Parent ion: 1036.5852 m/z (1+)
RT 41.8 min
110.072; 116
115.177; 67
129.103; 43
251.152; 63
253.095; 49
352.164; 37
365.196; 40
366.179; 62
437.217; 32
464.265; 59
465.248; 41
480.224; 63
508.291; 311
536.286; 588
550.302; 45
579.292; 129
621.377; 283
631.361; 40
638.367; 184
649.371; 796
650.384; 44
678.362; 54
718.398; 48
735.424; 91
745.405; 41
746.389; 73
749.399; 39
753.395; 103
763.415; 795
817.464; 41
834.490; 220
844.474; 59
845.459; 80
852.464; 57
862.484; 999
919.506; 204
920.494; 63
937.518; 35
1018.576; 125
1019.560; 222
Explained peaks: y6 = 638.37; y7 = 753.40; y8 = 852.46; b5 = 536.29; b6 = 649.37; b7 = 763.42; b8 = 862.48; b9 = 919.51; b6-H2O = 631.36; b7-H2O = 745.41; b7-NH3 = 746.39; b8-H2O = 844.47; b8-NH3 = 845.46; a5 = 508.29; a6 = 621.38; a7 = 735.42; a8 = 834.49; precursor-H2O = 1018.58; precursor-NH3 = 1019.56; int HL = 251.15; int DH = 253.10; int VDH = 352.16; int HLN = 365.20; int DHL = 366.18; int HLNV = 464.27; int LVDH = 465.25; int DHLN = 480.22; imm. H = 110.07
Likeliest peptide: ALVDHLNVGV - 99%
Precursor mass error: +6.4 ppm | Share of listed intensity explained: 90% | Backbone bonds with an ion: 8 of 9 | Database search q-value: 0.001 | Protein match: Biogenesis of lysosome-related organelles complex 1 subunit 1 (BLOC1S1, P78537) | Position in protein: 65-74 | Protein's organism: Homo sapiens | Neutral mass: 1035.578 Da | Order not shown by the fragments: A1-L2

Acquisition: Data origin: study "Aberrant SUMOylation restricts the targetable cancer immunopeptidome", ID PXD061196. Species: Homo sapiens. Recorded for this sample: strain: Karpas-1106P; material: cells (cell line); health: primary mediastinal large B-cell lymphoma; extract: HLA class-I bound peptides (W6/32 immunopurification). Protease: none. Recorded with HCD fragmentation (instrument: Q Exactive).